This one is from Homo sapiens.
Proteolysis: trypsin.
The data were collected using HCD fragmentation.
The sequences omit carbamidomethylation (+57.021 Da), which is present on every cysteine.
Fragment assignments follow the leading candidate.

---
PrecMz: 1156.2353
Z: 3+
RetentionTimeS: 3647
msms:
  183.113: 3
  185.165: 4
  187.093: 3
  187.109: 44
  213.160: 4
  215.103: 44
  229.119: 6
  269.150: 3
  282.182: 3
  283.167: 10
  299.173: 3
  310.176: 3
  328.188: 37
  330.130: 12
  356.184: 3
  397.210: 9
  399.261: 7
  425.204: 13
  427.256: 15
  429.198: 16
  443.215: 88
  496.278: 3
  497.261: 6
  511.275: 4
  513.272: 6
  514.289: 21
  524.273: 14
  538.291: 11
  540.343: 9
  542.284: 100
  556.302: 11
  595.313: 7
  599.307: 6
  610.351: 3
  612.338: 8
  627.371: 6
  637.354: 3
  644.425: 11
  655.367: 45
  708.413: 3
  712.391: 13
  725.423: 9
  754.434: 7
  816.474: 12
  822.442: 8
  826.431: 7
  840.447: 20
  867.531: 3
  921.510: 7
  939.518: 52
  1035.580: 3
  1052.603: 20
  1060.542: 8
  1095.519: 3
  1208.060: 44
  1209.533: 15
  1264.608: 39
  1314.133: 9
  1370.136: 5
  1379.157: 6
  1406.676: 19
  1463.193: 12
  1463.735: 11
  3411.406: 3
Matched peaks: 644.425 y5, 816.474 y7 +GD, 1060.542 y9 +ED, 1208.060 y21 2+, 1264.608 y22 2+ +L, 1314.133 y23 2+ +V, 1406.676 y25 2+ +GQ, 215.103 b2 +DV, 328.188 b3 +L, 443.215 b4 +D, 542.284 b5 +V, 655.367 b6 +I, 712.391 b7 +G, 840.447 b8 +Q, 939.518 b9 +V, 1052.603 b10 +L, 310.176 b3-H2O, 425.204 b4-H2O, 524.273 b5-H2O, 637.354 b6-H2O, 822.442 b8-H2O, 921.510 b9-H2O, 1035.580 b10-NH3, 187.109 a2, 514.289 a5, 627.371 a6, 185.165 int VL-CO, 213.160 int VL, 229.119 int LD, 299.173 int IGQ, 427.256 int VLDV
Leading candidate: DVLDVIGQVLPEATTTAFEYEDEDGDRITVR [probable]
Mods: none | Calculated monoisotopic mass: 3465.6787 Da | Protein match: Dual specificity mitogen-activated protein kinase kinase 5 (MAP2K5, Q13163) | Measured neutral mass: 3465.684 Da